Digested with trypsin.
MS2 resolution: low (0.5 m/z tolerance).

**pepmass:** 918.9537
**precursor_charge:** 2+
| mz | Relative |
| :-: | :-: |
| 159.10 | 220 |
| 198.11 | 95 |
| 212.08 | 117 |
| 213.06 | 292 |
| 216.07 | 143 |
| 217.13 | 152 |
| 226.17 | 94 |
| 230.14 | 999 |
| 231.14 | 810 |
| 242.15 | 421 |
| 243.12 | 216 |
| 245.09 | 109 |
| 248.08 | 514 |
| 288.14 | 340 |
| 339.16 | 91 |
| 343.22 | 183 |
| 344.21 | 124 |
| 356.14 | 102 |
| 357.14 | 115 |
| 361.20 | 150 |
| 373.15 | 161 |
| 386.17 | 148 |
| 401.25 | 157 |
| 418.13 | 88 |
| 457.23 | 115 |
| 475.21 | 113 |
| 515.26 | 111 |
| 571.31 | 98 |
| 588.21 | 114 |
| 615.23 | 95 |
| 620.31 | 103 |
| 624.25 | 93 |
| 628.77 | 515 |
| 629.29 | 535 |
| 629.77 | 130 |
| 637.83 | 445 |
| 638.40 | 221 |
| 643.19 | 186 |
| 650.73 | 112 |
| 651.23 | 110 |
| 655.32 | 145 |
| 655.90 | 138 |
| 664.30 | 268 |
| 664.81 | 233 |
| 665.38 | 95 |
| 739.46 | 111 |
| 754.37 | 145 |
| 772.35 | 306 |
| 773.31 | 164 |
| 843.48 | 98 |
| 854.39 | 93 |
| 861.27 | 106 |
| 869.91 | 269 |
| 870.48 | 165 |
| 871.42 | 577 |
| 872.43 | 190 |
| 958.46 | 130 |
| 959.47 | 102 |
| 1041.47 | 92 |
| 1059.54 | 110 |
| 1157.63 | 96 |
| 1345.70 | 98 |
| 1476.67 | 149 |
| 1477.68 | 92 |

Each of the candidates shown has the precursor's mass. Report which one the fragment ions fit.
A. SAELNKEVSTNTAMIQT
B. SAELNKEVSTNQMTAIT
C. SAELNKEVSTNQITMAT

(A)
Matched b and y ions per candidate: 15 for A, 11 for B and 11 for C.

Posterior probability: 0.99
Annotated peaks:
159.10,b2
248.08,y2
288.14,b3
343.22,y3-H2O
361.20,y3
373.15,a4
401.25,b4
475.21,y4-NH3
515.26,b5
615.23,a6
637.83,b12 2+
643.19,b6
664.30,y6
754.37,b7-H2O
772.35,b7
773.31,b7 isotope
843.48,a8
854.39,b8-NH3
871.42,b8
872.43,b8 isotope
958.46,b9
1041.47,b10-H2O
1059.54,b10
1345.70,b13
1476.67,b14
1477.68,b14 isotope